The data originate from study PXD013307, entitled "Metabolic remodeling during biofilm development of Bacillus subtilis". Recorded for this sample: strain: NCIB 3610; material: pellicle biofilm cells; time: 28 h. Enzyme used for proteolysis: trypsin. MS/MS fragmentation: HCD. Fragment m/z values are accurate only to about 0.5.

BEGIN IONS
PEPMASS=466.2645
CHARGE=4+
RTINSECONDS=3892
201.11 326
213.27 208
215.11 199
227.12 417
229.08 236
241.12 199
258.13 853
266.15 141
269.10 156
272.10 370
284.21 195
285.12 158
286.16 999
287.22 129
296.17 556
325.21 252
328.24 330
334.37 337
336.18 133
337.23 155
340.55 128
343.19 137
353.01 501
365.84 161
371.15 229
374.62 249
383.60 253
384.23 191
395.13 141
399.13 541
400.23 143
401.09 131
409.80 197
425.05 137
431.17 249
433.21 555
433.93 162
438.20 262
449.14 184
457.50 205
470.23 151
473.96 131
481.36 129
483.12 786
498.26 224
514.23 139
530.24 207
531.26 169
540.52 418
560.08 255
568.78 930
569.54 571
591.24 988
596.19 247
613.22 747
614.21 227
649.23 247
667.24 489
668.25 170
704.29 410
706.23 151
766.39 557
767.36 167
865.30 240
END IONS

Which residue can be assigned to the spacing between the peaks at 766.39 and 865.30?
Here the gap is 98.91, a match for valine (V) with its residue mass of 99.07.

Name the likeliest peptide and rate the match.
WVLVDLGDVVVHVFHK
Match confidence: high

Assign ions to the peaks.
- 284.21: y2
- 431.17: y3
- 530.24: y4
- 667.24: y5
- 766.39: y6
- 865.30: y7
- 433.21: y7^2
- 483.12: y8^2
- 540.52: y9^2
- 568.78: y10^2
- 286.16: b2
- 399.13: b3
- 498.26: b4
- 613.22: b5
- 649.23: y5-H2O
- 258.13: a2
- 371.15: a3
- 470.23: a4
- 400.23: b3 iso1
- 614.21: b5 iso1
- 668.25: y5 iso1
- 767.36: y6 iso1